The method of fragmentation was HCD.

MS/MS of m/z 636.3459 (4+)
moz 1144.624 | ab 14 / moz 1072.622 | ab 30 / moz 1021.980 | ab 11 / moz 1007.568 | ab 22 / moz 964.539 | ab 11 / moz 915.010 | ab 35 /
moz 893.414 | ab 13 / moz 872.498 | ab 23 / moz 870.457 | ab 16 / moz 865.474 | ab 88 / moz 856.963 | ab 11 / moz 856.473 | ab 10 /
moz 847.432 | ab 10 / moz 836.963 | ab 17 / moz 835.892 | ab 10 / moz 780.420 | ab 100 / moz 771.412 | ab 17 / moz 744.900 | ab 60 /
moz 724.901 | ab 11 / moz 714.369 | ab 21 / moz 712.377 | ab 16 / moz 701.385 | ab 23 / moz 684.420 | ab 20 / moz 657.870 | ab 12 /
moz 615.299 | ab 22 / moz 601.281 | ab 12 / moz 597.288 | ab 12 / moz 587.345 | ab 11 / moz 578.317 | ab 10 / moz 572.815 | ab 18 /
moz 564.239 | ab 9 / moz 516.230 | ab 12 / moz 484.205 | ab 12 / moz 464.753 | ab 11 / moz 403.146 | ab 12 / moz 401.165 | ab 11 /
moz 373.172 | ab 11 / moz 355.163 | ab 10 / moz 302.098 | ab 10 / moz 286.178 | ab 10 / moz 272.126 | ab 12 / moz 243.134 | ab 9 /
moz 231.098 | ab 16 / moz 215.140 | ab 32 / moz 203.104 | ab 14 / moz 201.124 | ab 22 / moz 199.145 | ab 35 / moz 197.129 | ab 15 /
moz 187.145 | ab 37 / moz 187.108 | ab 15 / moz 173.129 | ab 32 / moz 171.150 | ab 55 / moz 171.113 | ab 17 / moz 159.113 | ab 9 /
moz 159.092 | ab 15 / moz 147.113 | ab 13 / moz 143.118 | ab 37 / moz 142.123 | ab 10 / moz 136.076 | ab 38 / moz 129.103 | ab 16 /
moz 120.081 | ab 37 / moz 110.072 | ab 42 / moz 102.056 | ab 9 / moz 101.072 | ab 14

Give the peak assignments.
m/z 147.113: y1 +K
m/z 1007.568: y9
m/z 1144.624: y10 +H
m/z 572.815: y10²⁺
m/z 657.870: y12²⁺ +GL
m/z 701.385: y13²⁺ +S
m/z 744.900: y14²⁺ +S
m/z 780.420: y15²⁺ +A
m/z 836.963: y16²⁺ +I
m/z 865.474: y17²⁺ +G
m/z 915.010: y18²⁺ +V
m/z 964.539: y19²⁺ +V
m/z 215.140: b2 +IT
m/z 516.230: b5 +EGD
m/z 615.299: b6 +V
m/z 714.369: b7 +V
m/z 870.457: b9 +VG
m/z 129.103: y1-H2O
m/z 771.412: y15-H2O²⁺
m/z 856.473: y17-H2O²⁺
m/z 856.963: y17-NH3²⁺
m/z 197.129: b2-H2O
m/z 597.288: b6-H2O
m/z 187.145: a2
m/z 143.118: GI-CO internal
m/z 171.113: GI internal
m/z 171.150: VV-CO internal
m/z 173.129: SL-CO internal
m/z 199.145: VV internal
m/z 201.124: SL internal
m/z 203.104: TE-CO internal
m/z 231.098: TE internal
m/z 272.126: GDV internal
m/z 302.098: EGD internal
m/z 401.165: EGDV internal
m/z 403.146: TEGD internal
m/z 102.056: imm. E
m/z 110.072: imm. H
m/z 120.081: imm. F

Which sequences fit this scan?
{"ITEGDVVVGIASSGLHSNGFSLVRK": "99%"}